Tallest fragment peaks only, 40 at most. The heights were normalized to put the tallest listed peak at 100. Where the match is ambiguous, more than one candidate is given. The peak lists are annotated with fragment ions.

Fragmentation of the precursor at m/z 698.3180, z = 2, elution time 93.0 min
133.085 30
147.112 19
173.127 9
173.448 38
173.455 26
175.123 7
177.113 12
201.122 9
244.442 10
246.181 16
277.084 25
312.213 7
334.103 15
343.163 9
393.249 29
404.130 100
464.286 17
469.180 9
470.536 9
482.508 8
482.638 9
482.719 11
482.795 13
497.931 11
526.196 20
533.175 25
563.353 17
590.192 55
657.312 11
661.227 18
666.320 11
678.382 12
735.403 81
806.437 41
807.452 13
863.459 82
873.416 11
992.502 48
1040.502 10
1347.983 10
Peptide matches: none found
Precursor neutral mass: 1394.621 Da

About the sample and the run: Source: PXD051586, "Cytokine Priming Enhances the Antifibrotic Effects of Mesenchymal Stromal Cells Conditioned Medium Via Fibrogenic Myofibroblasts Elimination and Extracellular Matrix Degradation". Source organism: Homo sapiens. Experimental condition: strain: adipose-derived mesenchymal stromal cells; material: conditioned medium; treatment: none (resting); extract: proteins retained on 3 kDa filter. Cleaved with trypsin. These spectra were measured on Orbitrap Fusion.